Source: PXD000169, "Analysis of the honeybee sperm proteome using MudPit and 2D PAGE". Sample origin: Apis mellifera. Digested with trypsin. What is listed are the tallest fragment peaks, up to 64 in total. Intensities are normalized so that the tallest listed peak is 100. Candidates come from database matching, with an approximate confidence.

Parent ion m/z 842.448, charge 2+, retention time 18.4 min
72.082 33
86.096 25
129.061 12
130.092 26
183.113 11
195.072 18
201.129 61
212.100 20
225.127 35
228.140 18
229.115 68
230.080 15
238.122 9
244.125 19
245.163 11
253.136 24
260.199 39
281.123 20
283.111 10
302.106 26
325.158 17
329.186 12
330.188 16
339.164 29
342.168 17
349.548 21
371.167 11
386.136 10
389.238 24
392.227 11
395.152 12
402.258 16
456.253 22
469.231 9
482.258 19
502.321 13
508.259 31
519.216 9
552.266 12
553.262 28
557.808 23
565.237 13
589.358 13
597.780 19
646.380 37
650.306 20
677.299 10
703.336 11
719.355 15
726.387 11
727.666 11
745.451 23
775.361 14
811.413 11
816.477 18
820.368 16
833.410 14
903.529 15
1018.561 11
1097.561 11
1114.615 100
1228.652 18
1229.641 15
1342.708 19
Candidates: {"VELNNPNSAVGSLELK": "confident"}
Mods: none | Elemental formula: C72H122N20O26 | Calculated mass: 1682.8839 Da | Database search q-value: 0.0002 | Protein: Uncharacterized protein LOC100577527 (100577527, A0A7M7GE53) | Residues: 74-89 | Observed mass: 1682.881 Da
Interpreted peaks: 72.082 imm V, 86.096 imm L/I, 201.129 a2, 212.100 internal NP, 228.140 internal LN, 229.115 b2, 260.199 y2, 389.238 y3, 456.253 b4, 502.321 y4, 552.266 b5-H2O, 553.262 b5-NH3, 557.808 y11++, 589.358 y5, 646.380 y6, 650.306 b6-NH3, 745.451 y7, 816.477 y8, 903.529 y9, 1097.561 y11-NH3, 1114.615 y11, 1228.652 y12, 1229.641 y12 13C, 1342.708 y13